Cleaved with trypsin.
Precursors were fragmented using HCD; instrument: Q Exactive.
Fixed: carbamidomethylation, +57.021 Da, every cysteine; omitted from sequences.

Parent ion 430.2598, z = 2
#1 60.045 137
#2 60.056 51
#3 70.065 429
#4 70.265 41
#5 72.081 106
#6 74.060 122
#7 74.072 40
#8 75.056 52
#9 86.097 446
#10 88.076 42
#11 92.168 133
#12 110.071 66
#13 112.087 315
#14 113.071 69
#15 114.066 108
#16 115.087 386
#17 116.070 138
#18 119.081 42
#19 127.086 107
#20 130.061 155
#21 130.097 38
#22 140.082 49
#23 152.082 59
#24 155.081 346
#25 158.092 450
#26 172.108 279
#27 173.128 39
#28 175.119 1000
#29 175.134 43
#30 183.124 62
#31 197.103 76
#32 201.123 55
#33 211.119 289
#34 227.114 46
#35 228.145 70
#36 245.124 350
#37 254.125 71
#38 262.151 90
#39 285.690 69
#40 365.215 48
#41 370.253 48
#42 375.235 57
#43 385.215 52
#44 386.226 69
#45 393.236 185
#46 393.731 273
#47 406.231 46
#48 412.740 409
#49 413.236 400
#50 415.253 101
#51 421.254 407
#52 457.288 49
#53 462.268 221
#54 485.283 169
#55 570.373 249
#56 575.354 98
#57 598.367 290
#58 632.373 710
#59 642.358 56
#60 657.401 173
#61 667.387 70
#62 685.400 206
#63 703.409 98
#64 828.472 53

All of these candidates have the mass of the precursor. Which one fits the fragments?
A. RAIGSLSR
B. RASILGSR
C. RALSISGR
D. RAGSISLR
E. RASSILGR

A.

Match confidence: fairly high
Peak identities:
175.12  y1+
262.15  y2+
375.24  y3+
462.27  y4+
632.37  y6+
703.41  y7+
228.15  b2+
485.28  b5+
598.37  b6+
685.40  b7+
158.09  y1-NH3+
245.12  y2-NH3+
211.12  b2-NH3+
667.39  b7-H2O+
457.29  a5+
570.37  a6+
657.40  a7+
421.25  prec-H2O++
173.13  internal SL-CO
201.12  internal SL
60.05  immonium S
86.10  immonium L/I
112.09  immonium R-NH3